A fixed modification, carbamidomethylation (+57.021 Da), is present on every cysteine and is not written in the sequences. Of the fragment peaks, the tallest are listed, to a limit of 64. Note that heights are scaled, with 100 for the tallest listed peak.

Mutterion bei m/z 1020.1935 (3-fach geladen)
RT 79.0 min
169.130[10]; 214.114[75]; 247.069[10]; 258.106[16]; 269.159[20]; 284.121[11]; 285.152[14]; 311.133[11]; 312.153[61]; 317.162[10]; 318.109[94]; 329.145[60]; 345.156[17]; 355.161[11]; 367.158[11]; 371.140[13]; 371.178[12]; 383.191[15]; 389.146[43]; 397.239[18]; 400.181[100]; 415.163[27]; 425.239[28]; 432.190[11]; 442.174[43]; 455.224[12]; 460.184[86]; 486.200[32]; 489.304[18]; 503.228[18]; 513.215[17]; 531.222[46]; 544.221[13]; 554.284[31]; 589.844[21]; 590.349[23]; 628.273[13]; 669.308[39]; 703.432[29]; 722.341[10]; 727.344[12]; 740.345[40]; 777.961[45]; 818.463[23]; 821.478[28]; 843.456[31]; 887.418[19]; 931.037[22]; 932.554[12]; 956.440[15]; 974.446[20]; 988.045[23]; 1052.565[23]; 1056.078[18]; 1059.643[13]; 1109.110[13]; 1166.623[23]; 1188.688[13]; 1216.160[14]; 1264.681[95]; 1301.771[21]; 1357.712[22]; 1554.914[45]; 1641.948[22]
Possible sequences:
1. AAAMDAPVDLEDAFSPGVLEKLDLTGLTAK [firm]
Molecular formula: C135H220N32O46S
Precursor mass error: +0.2 ppm
Cleavages seen: 18 of 29
Residues whose order the peaks leave open: D12-F14, P16-V18, K21-L22, G26-K30
Matched peaks:
  489.304 y5
  590.349 y6
  703.432 y7
  818.463 y8
  1059.643 y10
  1188.688 y11
  1301.771 y12
  1554.914 y15
  777.961 y15^2
  1641.948 y16
  821.478 y16^2
  988.045 y19^2
  1052.565 y20^2
  1109.110 y21^2
  1166.623 y22^2
  1216.160 y23^2
  1264.681 y24^2
  1357.712 y26^2
  214.114 b3
  345.156 b4
  460.184 b5
  531.222 b6
  628.273 b7
  727.344 b8
  442.174 b5-H2O
  513.215 b6-H2O
  432.190 a5
  503.228 a6
  312.153 int. PVD
  383.191 int. DAPV
  415.163 int. MDAP
  425.239 int. PVDL
  554.284 int. PVDLE
  669.308 int. PVDLED

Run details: The material is from Pseudomonas phage LUZ19. Digestion: trypsin. The experiment used impact II as its mass spectrometer.